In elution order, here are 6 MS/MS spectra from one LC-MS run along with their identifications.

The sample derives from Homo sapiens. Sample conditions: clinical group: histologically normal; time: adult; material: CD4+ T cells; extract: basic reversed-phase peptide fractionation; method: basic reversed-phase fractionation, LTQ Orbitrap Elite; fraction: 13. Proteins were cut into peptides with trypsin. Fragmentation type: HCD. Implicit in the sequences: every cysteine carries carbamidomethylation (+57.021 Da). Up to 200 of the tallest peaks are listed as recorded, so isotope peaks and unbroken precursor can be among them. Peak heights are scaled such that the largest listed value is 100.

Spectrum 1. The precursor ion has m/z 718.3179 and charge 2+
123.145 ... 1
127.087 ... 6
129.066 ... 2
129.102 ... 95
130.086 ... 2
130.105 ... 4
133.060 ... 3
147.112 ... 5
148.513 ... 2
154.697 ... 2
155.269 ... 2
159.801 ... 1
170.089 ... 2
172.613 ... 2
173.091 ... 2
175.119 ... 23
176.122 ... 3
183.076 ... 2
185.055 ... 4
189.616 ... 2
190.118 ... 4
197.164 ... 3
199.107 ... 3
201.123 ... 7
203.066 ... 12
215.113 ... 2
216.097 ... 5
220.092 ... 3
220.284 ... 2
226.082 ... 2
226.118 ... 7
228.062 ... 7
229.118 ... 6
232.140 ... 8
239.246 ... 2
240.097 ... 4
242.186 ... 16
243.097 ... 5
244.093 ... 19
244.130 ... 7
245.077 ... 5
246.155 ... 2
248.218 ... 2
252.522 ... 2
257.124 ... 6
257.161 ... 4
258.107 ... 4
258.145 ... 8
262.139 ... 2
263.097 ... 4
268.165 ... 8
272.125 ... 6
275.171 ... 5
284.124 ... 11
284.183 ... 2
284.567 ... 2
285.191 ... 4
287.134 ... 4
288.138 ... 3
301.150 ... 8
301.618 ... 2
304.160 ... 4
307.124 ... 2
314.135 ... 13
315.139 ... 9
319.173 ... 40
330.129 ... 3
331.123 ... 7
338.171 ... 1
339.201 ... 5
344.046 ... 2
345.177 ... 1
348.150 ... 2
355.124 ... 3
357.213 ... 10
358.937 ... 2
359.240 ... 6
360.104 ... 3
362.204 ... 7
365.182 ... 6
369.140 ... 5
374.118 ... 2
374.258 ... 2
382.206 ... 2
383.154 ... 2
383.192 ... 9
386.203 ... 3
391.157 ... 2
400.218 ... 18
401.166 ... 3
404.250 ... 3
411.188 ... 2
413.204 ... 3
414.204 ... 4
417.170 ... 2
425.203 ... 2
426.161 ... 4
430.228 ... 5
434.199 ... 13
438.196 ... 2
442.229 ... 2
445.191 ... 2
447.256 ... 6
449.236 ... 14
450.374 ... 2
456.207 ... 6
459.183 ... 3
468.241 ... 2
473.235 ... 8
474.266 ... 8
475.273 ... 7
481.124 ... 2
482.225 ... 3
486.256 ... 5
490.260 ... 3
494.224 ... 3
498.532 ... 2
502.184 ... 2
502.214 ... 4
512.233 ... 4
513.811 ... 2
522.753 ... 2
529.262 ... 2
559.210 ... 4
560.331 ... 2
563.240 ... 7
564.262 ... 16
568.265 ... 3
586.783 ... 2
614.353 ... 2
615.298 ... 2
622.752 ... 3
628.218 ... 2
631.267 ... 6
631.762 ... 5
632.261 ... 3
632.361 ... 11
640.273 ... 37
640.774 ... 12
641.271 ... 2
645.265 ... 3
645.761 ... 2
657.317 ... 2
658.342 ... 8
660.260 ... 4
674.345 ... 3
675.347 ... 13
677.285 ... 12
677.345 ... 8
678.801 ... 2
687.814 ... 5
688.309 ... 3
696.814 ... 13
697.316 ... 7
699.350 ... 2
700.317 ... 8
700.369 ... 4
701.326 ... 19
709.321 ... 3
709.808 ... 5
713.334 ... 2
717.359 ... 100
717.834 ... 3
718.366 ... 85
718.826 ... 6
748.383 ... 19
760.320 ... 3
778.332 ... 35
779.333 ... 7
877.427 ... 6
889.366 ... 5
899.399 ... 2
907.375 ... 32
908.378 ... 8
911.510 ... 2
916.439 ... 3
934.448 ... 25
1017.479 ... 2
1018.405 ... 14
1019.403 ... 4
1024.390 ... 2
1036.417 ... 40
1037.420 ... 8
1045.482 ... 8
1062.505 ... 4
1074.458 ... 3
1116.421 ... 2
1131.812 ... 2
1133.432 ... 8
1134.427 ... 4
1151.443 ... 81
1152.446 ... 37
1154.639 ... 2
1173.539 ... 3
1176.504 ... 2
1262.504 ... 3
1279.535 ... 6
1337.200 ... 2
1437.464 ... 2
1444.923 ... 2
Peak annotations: 175.119 = y1 +R, 232.140 = y2 +G, 319.173 = y3 +S, 434.199 = y4 +D, 563.240 = y5 +E, 677.285 = y6 +N, 778.332 = y7 +T, 907.375 = y8 +E, 1036.417 = y9 +E, 1151.443 = y10 +D, 1279.535 = y11 +K, 640.273 = y11²⁺, 285.191 = b2 +[Carbamyl]-LK, 400.218 = b3 +D, 529.262 = b4 +E, 631.267 = b11²⁺, 215.113 = y2-NH3, 417.170 = y4-NH3, 660.260 = y6-NH3, 760.320 = y7-H2O, 889.366 = y8-H2O, 1018.405 = y9-H2O, 1133.432 = y10-H2O, 1262.504 = y11-NH3, 268.165 = b2-NH3, 382.206 = b3-H2O, 383.192 = b3-NH3, 512.233 = b4-NH3, 622.752 = b11-NH3²⁺, 129.102 = a1, 709.808 = p-NH3²⁺, 185.055 = int. DS-H2O, 203.066 = int. DS, 216.097 = int. TN, 226.082 = int. NE-H2O, 244.093 = int. NE, 244.130 = int. KD, 245.077 = int. DE, 374.118 = int. DEE, 502.214 = int. KDEE, 130.105 = a1 M+1, 176.122 = y1 M+1, 640.774 = y11²⁺ M+1, 641.271 = y11²⁺ M+2, 779.333 = y7 M+1, 908.378 = y8 M+1, 1019.403 = y9-H2O M+1, 1037.420 = y9 M+1, 1134.427 = y10-H2O M+1, 1152.446 = y10 M+1
Proposed sequence: [Carbamyl]-LKDEETNEDSGR
Match probability: 0.99
Next best: nothing close
PTMs: carbamylation on the N-terminus | Formula: C55H90N18O27 | Cleavages seen: 11 of 11 | Order not shown by the fragments: none

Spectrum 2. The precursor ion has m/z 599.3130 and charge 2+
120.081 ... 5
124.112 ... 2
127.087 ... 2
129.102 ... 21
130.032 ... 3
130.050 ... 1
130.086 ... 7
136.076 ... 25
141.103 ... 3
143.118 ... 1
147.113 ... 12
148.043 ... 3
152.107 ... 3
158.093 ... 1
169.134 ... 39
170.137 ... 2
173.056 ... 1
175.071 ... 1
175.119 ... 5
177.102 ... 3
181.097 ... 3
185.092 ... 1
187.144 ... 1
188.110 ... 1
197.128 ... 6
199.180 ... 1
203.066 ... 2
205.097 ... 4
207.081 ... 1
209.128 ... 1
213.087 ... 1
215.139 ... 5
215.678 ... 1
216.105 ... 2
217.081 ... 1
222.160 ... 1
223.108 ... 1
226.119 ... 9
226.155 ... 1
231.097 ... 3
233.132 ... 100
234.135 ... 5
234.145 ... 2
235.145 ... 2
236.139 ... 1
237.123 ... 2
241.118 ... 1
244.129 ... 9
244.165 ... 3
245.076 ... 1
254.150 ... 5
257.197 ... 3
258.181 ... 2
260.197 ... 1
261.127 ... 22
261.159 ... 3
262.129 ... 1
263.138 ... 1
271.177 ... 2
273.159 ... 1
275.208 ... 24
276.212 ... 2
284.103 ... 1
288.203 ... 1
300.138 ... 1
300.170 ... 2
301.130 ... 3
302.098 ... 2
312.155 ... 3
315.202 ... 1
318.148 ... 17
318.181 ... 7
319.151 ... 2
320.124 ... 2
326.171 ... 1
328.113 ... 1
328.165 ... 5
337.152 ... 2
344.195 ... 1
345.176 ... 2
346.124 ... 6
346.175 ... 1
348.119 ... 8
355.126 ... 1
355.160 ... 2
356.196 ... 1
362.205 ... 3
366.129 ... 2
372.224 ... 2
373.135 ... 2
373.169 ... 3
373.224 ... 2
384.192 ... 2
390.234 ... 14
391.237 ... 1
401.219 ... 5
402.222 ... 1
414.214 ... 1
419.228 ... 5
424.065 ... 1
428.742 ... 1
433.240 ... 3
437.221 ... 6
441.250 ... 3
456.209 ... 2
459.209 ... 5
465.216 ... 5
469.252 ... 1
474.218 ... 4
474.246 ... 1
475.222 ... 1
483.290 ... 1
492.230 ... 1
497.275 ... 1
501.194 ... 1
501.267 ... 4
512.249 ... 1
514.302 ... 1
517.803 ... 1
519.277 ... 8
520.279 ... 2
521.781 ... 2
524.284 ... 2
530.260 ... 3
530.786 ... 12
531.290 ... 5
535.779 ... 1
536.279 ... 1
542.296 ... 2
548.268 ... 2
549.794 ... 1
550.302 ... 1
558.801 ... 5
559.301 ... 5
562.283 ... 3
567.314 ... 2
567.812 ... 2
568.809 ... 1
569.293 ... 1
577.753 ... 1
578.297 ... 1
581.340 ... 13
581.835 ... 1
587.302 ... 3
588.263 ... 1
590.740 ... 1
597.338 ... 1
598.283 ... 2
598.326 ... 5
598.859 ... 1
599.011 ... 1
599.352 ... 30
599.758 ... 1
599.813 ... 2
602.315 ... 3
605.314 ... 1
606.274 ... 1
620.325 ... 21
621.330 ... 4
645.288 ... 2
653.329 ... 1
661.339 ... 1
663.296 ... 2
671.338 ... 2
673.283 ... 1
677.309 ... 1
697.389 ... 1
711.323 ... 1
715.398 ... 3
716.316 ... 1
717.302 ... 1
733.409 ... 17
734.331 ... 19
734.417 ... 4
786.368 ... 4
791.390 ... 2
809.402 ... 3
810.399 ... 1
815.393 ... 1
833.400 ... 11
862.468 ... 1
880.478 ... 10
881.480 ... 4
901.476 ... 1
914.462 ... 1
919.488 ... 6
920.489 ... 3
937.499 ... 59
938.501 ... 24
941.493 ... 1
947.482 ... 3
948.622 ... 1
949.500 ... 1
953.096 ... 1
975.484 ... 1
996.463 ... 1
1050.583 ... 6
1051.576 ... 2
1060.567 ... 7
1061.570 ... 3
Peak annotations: 147.113 = y1 +K, 275.208 = y2 +K, 390.234 = y3 +D, 519.277 = y4 +E, 620.325 = y5 +T, 733.409 = y6 +L, 880.478 = y7 +F, 937.499 = y8 +G, 469.252 = y8²⁺, 1050.583 = y9 +I, 261.127 = b2 +M[Oxidation]I, 318.148 = b3 +G, 465.216 = b4 +F, 578.297 = b5 +L, 129.102 = y1-H2O, 130.086 = y1-NH3, 257.197 = y2-H2O, 258.181 = y2-NH3, 372.224 = y3-H2O, 501.267 = y4-H2O, 602.315 = y5-H2O, 715.398 = y6-H2O, 862.468 = y7-H2O, 919.488 = y8-H2O, 197.128 = b2-CH4SO, 254.150 = b3-CH4SO, 300.138 = b3-H2O, 401.219 = b4-CH4SO, 514.302 = b5-CH4SO, 661.339 = b6-H2O, 233.132 = a2, 437.221 = a4, 550.302 = a5, 567.314 = p-CH4SO²⁺, 177.102 = int. GF-CO, 187.144 = int. LT-CO, 205.097 = int. GF, 213.087 = int. TE-H2O, 215.139 = int. LT, 217.081 = int. ED-CO, 231.097 = int. TE, 244.129 = int. DK, 245.076 = int. ED, 261.159 = int. FL, 318.181 = int. IGF, 328.113 = int. TED-H2O, 344.195 = int. FLT-H2O, 346.124 = int. TED, 355.160 = int. EDK-H2O, 362.205 = int. FLT, 373.169 = int. EDK, 419.228 = int. GFLT, 459.209 = int. LTED, 474.218 = int. TEDK, 120.081 = imm F, 234.135 = a2 M+1, 262.129 = b2 M+1, 276.212 = y2 M+1, 319.151 = b3 M+1, 391.237 = y3 M+1, 402.222 = b4-CH4SO M+1, 475.222 = int. TEDK M+1, 520.279 = y4 M+1, 567.812 = p-CH4SO²⁺ M+1, 621.330 = y5 M+1, 734.417 = y6 M+1, 881.480 = y7 M+1, 920.489 = y8-H2O M+1, 938.501 = y8 M+1
Proposed sequence: M[Oxidation]IGFLTEDKK
Match probability: 0.99
Next best: nothing close
PTMs: oxidation on M1 | Formula: C53H88N12O17S | Cleavages seen: 9 of 9 | Order not shown by the fragments: none

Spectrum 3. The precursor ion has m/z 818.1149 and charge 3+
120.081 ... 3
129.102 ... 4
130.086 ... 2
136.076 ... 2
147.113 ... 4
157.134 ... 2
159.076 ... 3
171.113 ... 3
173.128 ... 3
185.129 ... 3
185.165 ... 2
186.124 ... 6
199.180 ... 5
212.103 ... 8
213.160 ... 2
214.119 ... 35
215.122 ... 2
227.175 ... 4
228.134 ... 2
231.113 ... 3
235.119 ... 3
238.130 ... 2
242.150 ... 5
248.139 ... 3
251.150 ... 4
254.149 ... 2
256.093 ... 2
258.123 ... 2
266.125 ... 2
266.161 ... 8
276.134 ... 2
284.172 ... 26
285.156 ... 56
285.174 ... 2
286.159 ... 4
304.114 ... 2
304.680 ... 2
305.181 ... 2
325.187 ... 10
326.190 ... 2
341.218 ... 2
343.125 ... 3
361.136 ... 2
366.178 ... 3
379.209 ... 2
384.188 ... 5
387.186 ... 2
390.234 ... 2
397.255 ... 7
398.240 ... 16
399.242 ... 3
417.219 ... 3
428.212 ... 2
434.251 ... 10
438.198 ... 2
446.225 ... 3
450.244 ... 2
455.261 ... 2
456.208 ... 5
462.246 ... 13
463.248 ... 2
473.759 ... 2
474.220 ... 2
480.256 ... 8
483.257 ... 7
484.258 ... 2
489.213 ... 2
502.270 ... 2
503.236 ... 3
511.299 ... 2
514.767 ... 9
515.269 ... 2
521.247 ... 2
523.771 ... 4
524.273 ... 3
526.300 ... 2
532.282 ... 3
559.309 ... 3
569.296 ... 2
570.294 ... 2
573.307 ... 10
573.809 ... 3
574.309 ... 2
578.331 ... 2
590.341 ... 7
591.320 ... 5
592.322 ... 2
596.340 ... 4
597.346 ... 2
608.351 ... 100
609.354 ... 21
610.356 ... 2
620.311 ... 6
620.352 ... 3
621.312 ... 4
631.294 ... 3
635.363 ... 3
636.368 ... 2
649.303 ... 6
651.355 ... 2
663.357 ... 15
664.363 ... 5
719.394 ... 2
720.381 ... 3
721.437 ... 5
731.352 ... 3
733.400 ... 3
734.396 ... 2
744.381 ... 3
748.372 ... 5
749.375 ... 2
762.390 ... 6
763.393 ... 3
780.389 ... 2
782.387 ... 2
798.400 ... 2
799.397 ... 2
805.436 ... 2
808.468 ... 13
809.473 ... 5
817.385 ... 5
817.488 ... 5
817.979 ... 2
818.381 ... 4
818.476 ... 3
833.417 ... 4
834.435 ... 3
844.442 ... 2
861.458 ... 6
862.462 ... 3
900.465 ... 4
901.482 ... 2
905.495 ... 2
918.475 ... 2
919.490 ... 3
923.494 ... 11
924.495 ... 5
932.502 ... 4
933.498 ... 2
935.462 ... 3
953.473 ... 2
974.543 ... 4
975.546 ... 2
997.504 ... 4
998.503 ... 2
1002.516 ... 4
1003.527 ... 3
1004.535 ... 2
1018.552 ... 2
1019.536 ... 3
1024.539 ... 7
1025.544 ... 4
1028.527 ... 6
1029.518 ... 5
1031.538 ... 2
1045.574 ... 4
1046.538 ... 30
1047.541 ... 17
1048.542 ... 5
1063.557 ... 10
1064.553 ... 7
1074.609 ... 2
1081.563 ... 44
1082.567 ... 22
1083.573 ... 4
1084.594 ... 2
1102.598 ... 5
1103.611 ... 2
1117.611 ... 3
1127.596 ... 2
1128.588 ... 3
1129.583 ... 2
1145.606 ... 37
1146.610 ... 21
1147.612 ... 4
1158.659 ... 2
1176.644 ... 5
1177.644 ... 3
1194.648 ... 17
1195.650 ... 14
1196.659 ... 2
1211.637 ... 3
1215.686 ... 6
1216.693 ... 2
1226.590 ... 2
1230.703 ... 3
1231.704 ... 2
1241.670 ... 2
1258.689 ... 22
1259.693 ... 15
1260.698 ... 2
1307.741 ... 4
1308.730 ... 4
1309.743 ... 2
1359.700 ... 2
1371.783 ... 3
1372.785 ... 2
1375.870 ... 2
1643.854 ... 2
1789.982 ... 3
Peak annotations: 147.113 = y1 +K, 284.172 = y2 +H, 397.255 = y3 +L, 511.299 = y4 +N, 608.351 = y5 +P, 304.680 = y5²⁺, 721.437 = y6 +I, 808.468 = y7 +S, 923.494 = y8 +D, 462.246 = y8²⁺, 1024.539 = y9 +T, 1081.563 = y10 +G, 1194.648 = y11 +I, 1307.741 = y12 +L, 1789.982 = y17, 1084.594 = y20²⁺ +IQH, 214.119 = b2 +[Carbamyl]-GL, 285.156 = b3 +A, 398.240 = b4 +I, 526.300 = b5 +Q, 663.357 = b6 +H, 918.475 = b9 +PGT, 1046.538 = b10 +Q, 523.771 = b10²⁺, 1145.606 = b11 +V, 573.307 = b11²⁺, 1258.689 = b12 +L, 1371.783 = b13 +I, 129.102 = y1-H2O, 130.086 = y1-NH3, 266.161 = y2-H2O, 591.320 = y5-NH3, 1063.557 = y10-H2O, 532.282 = y10-H2O²⁺, 900.465 = b9-H2O, 1029.518 = b10-NH3, 514.767 = b10-H2O²⁺, 1127.596 = b11-H2O, 1128.588 = b11-NH3, 1241.670 = b12-NH3, 1019.536 = b20-H2O²⁺, 186.124 = a2, 635.363 = a6, 1117.611 = a11, 1230.703 = a12, 157.134 = int. LA-CO, 159.076 = int. GT, 171.113 = int. IG, 185.129 = int. LA, 185.165 = int. VL-CO, 199.180 = int. LI-CO, 212.103 = int. PN, 213.160 = int. VL, 227.175 = int. LI, 228.134 = int. QV, 235.119 = int. HP, 238.130 = int. QH-CO, 242.150 = int. IQ, 251.150 = int. LH, 266.125 = int. QH, 304.114 = int. TDS, 325.187 = int. IPN, 341.218 = int. QVL, 361.136 = int. GTDS, 379.209 = int. IQH, 384.188 = int. PGTQ, 387.186 = int. IGTD, 450.244 = int. AIQH, 483.257 = int. PGTQV, 596.340 = int. PGTQVL, 215.122 = b2 M+1, 285.174 = y2 M+1, 286.159 = b3 M+1, 305.181 = y5²⁺ M+1, 326.190 = int. IPN M+1, 399.242 = b4 M+1, 484.258 = int. PGTQV M+1, 515.269 = b10-H2O²⁺ M+1, 524.273 = b10²⁺ M+1, 573.809 = b11²⁺ M+1, 574.309 = b11²⁺ M+2, 592.322 = y5-NH3 M+1, 597.346 = int. PGTQVL M+1, 609.354 = y5 M+1, 610.356 = y5 M+2, 636.368 = a6 M+1, 664.363 = b6 M+1, 809.473 = y7 M+1, 924.495 = y8 M+1, 1025.544 = y9 M+1, 1047.541 = b10 M+1, 1048.542 = b10 M+2, 1064.553 = y10-H2O M+1, 1082.567 = y10 M+1, 1083.573 = y10 M+2, 1129.583 = b11-NH3 M+1, 1146.610 = b11 M+1, 1147.612 = b11 M+2, 1195.650 = y11 M+1, 1196.659 = y11 M+2, 1231.704 = a12 M+1, 1259.693 = b12 M+1, 1260.698 = b12 M+2, 1372.785 = b13 M+1
Proposed sequence: [Carbamyl]-GLAIQHPGTQVLIGTDSIPNLHK
Match probability: 0.99
Next best: nothing close
PTMs: carbamylation on the N-terminus | Formula: C108H178N32O33 | Cleavages seen: 19 of 22 | Order not shown by the fragments: G1-L2, P7-T9

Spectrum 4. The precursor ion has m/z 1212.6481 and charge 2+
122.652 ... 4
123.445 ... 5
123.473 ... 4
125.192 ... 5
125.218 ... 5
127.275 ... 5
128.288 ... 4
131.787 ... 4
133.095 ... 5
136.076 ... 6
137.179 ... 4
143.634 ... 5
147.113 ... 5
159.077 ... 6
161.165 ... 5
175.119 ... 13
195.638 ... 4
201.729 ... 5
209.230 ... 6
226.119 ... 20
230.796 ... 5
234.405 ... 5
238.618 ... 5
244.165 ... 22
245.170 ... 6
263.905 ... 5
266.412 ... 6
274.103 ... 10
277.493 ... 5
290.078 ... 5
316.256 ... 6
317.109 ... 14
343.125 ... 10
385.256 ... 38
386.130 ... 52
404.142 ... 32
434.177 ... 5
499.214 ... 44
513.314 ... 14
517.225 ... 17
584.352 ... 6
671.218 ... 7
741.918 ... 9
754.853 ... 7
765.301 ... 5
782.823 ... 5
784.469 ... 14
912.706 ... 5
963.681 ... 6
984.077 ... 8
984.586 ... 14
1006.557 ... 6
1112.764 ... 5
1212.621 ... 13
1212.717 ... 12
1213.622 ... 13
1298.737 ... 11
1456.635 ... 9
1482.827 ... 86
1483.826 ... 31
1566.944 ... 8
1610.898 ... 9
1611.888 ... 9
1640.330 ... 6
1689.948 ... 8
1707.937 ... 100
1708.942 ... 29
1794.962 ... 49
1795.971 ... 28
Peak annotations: 175.119 = y1 +R, 385.256 = y3 +PL, 513.314 = y4 +Q, 584.352 = y5 +A, 784.469 = y7 +SL, 984.586 = y9 +SL, 1298.737 = y12 +SNL, 1482.827 = y14 +PS, 741.918 = y14²⁺, 1610.898 = y15 +Q, 1707.937 = y16 +P, 1794.962 = y17 +S, 317.109 = b3 +[Carbamyl]-SAD, 404.142 = b4 +S, 517.225 = b5 +L, 386.130 = b4-H2O, 499.214 = b5-H2O, 226.119 = int. PQ, 274.103 = int. ADS, 1483.826 = y14 M+1, 1611.888 = y15 M+1, 1708.942 = y16 M+1, 1795.971 = y17 M+1
Proposed sequence: [Carbamyl]-SADSLLSPQPSSNLSLSLAQPLR
Match probability: 0.90
Next best: nothing close
PTMs: carbamylation on the N-terminus | Formula: C103H174N30O37 | Cleavages seen: 14 of 22 | Order not shown by the fragments: S1-D3, P10-S11, S12-L14, S15-L16, S17-L18, P21-L22

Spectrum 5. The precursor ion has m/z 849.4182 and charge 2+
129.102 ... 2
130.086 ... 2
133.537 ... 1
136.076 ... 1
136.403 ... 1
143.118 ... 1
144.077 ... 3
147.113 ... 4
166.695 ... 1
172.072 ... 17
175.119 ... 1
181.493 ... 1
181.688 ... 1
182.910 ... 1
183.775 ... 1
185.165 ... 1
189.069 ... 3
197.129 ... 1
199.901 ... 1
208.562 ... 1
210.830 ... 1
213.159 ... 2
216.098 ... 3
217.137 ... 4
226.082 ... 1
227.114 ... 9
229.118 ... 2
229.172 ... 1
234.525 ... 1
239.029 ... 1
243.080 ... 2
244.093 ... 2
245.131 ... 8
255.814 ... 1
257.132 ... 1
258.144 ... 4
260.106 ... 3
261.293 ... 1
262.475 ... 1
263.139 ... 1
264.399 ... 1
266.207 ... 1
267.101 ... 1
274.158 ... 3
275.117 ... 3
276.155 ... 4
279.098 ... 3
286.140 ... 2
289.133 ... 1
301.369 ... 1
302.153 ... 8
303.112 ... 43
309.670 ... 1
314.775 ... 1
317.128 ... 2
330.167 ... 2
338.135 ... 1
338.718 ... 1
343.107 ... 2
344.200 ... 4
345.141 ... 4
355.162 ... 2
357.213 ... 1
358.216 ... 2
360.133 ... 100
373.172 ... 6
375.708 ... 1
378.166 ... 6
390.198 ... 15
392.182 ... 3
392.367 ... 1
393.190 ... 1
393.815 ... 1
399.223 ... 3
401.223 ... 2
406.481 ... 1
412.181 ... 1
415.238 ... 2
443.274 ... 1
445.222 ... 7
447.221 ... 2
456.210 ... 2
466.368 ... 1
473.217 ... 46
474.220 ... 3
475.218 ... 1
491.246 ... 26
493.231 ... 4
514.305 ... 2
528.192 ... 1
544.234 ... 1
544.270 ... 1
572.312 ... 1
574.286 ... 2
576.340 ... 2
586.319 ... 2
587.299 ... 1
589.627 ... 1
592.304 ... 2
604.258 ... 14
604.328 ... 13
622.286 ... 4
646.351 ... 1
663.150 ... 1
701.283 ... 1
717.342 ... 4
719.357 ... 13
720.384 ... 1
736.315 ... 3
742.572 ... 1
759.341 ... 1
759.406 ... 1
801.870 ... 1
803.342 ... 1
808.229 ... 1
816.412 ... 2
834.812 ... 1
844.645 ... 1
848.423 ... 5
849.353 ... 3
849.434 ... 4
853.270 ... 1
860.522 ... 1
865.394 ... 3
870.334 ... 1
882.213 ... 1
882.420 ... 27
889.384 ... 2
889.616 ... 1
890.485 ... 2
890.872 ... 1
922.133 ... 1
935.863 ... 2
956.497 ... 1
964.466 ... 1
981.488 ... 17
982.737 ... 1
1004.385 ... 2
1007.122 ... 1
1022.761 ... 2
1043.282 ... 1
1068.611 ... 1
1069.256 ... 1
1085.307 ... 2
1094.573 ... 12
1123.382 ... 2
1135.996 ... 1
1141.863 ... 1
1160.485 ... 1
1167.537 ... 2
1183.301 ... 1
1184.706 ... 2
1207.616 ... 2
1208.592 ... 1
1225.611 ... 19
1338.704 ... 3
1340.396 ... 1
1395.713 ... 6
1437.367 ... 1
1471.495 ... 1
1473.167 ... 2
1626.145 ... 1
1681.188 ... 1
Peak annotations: 147.113 = y1 +K, 276.155 = y2 +E, 390.198 = y3 +N, 491.246 = y4 +T, 604.328 = y5 +I, 719.357 = y6 +D, 882.420 = y7 +Y, 981.488 = y8 +V, 1094.573 = y9 +L, 1225.611 = y10 +M, 1338.704 = y11 +I, 1395.713 = y12 +G, 172.072 = b2 +[Carbamyl]-GA, 303.112 = b3 +M, 360.133 = b4 +G, 473.217 = b5 +I, 604.258 = b6 +M, 717.342 = b7 +L, 816.412 = b8 +V, 129.102 = y1-H2O, 130.086 = y1-NH3, 258.144 = y2-H2O, 373.172 = y3-NH3, 586.319 = y5-H2O, 587.299 = y5-NH3, 865.394 = y7-NH3, 964.466 = y8-NH3, 1208.592 = y10-NH3, 144.077 = a2, 275.117 = a3, 445.222 = a5, 185.165 = int. LV-CO, 189.069 = int. MG, 213.159 = int. LV, 216.098 = int. TN, 217.137 = int. IM-CO, 226.082 = int. NE-H2O, 229.118 = int. DI, 244.093 = int. NE, 245.131 = int. IM, 260.106 = int. AMG, 263.139 = int. VY, 279.098 = int. YD, 302.153 = int. MGI, 330.167 = int. DIT, 344.200 = int. MLV, 345.141 = int. TNE, 358.216 = int. IML, 378.166 = int. VYD, 392.182 = int. YDI, 415.238 = int. GIML, 493.231 = int. YDIT, 136.076 = imm Y, 474.220 = b5 M+1
Proposed sequence: [Carbamyl]-GAMGIMLVYDITNEK
Match probability: 0.99
Next best: nothing close
PTMs: carbamylation on the N-terminus | Formula: C73H120N18O24S2 | Cleavages seen: 13 of 14 | Order not shown by the fragments: G1-A2

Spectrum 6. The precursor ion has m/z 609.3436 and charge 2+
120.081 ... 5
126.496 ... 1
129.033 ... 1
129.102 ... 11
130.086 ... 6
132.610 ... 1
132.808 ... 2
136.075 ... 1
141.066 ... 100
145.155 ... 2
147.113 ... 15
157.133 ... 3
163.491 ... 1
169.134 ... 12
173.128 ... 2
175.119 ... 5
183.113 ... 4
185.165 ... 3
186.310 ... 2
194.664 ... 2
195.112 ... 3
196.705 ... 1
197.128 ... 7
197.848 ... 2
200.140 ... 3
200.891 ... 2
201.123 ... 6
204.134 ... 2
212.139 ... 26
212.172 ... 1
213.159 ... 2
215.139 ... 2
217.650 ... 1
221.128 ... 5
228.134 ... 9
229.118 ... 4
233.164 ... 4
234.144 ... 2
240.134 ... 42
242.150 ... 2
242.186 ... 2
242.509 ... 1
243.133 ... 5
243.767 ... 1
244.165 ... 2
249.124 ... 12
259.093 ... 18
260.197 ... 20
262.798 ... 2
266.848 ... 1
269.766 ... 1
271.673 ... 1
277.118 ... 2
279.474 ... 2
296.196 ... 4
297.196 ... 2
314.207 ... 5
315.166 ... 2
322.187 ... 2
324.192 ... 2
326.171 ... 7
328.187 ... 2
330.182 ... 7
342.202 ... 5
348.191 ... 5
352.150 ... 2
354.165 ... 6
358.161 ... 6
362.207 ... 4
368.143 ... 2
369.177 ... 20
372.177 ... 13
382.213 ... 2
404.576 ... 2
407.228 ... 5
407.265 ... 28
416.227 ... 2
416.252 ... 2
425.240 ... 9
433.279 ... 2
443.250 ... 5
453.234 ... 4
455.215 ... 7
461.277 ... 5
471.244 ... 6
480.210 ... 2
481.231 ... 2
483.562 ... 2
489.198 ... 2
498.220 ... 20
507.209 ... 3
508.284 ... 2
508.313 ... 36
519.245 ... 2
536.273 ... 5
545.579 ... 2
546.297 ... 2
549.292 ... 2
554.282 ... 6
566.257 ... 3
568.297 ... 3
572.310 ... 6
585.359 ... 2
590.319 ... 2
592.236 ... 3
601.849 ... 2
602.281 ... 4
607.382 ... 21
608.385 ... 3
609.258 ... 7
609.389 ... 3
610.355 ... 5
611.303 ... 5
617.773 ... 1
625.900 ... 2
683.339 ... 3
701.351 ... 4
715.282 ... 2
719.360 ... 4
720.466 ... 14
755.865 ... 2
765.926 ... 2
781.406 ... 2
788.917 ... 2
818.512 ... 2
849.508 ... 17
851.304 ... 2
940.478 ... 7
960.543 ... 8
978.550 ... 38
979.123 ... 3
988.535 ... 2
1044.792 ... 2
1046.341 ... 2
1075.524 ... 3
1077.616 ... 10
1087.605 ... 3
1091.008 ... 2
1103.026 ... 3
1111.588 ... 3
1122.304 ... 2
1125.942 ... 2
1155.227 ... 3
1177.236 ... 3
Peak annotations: 147.113 = y1 +K, 260.197 = y2 +L, 407.265 = y3 +F, 508.313 = y4 +T, 607.382 = y5 +V, 720.466 = y6 +I, 849.508 = y7 +E, 978.550 = y8 +E, 1077.616 = y9 +V, 141.066 = b1 +[Carbamyl]-P, 240.134 = b2 +V, 369.177 = b3 +E, 498.220 = b4 +E, 611.303 = b5 +I, 129.102 = y1-H2O, 130.086 = y1-NH3, 242.186 = y2-H2O, 416.252 = y7-H2O²⁺, 960.543 = y8-H2O, 480.210 = b4-H2O, 940.478 = b8-H2O, 212.139 = a2, 173.128 = int. VT-CO, 183.113 = int. VT-H2O, 185.165 = int. IV-CO, 201.123 = int. VT, 213.159 = int. IV, 215.139 = int. EI-CO, 221.128 = int. TF-CO, 229.118 = int. VE, 243.133 = int. EI, 249.124 = int. TF, 259.093 = int. EE, 296.196 = int. IVT-H2O, 314.207 = int. IVT, 324.192 = int. EIV-H2O, 330.182 = int. VTF-H2O, 342.202 = int. EIV, 348.191 = int. VTF, 354.165 = int. EEI-H2O, 358.161 = int. VEE, 362.207 = int. TFL, 372.177 = int. EEI, 443.250 = int. EIVT, 461.277 = int. IVTF, 471.244 = int. VEEI, 120.081 = imm F, 297.196 = int. IVT-H2O M+1, 608.385 = y5 M+1
Proposed sequence: [Carbamyl]-PVEEIVTFLK
Match probability: 0.99
Next best: nothing close
PTMs: carbamylation on the N-terminus | Formula: C57H92N12O17 | Cleavages seen: 9 of 9 | Order not shown by the fragments: none